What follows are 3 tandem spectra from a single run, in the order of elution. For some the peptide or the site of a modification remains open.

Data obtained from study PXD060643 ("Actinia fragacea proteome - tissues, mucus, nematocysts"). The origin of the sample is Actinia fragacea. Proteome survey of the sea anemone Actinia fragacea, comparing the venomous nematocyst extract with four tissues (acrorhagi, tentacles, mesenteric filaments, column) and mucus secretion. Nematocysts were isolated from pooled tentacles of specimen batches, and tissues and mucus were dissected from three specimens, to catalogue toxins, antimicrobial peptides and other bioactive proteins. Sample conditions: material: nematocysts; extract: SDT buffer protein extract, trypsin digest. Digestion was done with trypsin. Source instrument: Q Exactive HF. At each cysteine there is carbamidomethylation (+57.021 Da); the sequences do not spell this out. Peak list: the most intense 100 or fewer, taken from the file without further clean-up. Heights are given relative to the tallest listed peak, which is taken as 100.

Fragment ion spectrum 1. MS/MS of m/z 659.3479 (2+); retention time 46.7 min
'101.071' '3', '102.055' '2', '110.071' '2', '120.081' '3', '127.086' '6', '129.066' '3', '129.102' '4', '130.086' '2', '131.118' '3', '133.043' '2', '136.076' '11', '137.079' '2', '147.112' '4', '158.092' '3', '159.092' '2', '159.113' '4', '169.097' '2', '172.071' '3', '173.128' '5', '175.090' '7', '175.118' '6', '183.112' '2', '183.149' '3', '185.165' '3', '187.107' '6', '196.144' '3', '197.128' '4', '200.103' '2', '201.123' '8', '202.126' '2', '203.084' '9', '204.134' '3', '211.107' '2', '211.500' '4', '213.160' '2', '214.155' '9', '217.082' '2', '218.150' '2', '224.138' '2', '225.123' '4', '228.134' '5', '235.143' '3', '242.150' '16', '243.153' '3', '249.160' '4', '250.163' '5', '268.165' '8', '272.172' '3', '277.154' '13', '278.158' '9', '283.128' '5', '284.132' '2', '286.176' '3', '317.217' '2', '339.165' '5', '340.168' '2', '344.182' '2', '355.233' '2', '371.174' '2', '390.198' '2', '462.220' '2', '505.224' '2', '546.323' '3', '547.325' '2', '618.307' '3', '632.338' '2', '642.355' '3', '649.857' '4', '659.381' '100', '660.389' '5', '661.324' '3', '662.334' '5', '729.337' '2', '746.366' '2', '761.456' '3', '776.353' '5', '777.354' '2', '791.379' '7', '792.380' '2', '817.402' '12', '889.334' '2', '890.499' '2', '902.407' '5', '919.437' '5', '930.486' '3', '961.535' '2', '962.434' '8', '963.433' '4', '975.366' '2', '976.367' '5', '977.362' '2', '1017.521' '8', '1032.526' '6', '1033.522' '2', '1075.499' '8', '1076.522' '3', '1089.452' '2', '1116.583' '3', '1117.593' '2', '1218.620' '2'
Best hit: unidentified

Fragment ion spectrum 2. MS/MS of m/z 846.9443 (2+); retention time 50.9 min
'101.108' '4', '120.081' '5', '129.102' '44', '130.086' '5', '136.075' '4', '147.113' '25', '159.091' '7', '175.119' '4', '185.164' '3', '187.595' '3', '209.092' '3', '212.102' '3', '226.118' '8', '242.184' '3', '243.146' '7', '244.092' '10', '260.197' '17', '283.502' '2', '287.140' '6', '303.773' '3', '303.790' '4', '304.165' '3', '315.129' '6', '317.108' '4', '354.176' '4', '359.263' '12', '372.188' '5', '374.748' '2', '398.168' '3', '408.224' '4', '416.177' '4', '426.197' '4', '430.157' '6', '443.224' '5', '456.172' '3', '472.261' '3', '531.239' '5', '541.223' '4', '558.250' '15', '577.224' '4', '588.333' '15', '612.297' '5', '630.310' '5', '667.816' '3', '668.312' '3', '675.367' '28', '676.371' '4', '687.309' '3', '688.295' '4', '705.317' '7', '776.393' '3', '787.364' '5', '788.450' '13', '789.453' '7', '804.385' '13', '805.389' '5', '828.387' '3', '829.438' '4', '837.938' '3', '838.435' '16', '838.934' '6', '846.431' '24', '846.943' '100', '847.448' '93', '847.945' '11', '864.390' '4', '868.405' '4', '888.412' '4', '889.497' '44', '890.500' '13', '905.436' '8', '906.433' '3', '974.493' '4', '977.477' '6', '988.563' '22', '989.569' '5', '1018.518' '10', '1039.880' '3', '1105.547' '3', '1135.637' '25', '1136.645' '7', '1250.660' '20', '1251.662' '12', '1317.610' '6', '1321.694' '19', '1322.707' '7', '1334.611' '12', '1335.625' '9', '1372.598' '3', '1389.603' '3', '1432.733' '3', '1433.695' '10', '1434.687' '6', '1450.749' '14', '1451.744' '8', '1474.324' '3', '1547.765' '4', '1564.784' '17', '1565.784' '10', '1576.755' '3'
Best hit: KLE[+14.0157]IPM[+15.9949]FESQAEIK
Confidence in the match: 0.45
Not ruled out: KLEIPM[+15.9949]FE[+14.0157]SQAEIK (0.35); KLE[+14.0157]IP[+15.9949]MFESQAEIK (0.05)
Protein: Uncharacterized protein LOC116306924 isoform X3 (LOC116306924, A0A6P8J0F4)
Identified fragments for the first candidate: 101.108 a1, 120.081 immonium F, 129.102 y1-H2O, 130.086 y1-NH3, 147.113 y1, 242.184 b2, 260.197 y2, 416.177 int ESQA, 588.333 y5, 675.367 y6, 676.371 y6 isotope, 837.938 prec-H2O^2+, 838.435 prec-NH3^2+, 838.934 prec-NH3^2+ isotope, 846.943 prec^2+, 847.448 prec^2+ isotope, 847.945 prec^2+ 2nd isotope, 889.497 b7, 890.500 b7 isotope, 1018.518 b8, 1105.547 b9, 1433.695 b12, 1434.687 b12 isotope, 1547.765 y13-NH3, 1564.784 y13, 1565.784 y13 isotope

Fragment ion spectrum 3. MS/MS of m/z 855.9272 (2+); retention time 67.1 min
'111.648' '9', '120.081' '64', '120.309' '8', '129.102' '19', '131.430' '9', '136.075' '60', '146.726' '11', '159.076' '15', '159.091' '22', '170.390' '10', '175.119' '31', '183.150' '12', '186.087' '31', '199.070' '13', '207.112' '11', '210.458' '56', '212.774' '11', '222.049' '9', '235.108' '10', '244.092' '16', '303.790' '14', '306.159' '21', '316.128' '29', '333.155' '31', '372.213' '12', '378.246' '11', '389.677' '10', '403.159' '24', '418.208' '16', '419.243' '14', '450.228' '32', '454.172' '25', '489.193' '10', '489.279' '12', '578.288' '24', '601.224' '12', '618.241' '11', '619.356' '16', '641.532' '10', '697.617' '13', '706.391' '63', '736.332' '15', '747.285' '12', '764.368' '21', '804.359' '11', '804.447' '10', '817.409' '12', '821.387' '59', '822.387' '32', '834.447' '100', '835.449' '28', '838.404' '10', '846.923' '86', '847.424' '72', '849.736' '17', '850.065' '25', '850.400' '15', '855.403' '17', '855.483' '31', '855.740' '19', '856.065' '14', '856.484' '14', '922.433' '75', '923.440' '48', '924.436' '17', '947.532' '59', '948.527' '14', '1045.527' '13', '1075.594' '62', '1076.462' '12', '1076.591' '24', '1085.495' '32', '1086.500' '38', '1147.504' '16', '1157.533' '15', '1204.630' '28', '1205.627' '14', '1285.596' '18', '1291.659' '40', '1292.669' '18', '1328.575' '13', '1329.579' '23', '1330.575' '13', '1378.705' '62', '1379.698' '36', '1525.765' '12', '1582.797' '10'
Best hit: unassigned